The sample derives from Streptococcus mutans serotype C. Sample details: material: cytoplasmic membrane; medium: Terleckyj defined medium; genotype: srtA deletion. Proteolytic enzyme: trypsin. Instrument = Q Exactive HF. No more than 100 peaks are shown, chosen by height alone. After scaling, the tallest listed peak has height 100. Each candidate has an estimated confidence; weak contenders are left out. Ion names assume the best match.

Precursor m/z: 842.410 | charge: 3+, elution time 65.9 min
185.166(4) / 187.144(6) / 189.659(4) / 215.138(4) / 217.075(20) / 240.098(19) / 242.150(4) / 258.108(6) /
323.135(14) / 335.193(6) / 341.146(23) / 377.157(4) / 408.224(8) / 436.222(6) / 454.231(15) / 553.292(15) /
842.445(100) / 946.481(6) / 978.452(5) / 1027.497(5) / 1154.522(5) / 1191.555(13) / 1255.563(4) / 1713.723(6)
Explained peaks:
240.10 → b2-H2O
242.15 → internal IQ
258.11 → b2
341.15 → b3-H2O
454.23 → b4-H2O
553.29 → y4
1027.50 → y18++
1154.52 → y9
1255.56 → y10
Top candidate: EQTIVIQSNSGLTDEEIDKMM(+15.99)K, probability 0.35 / EQTIVIQSNSGLTDEEIDKM(+15.99)MK, probability 0.25
Precursor neutral mass: 2524.208 Da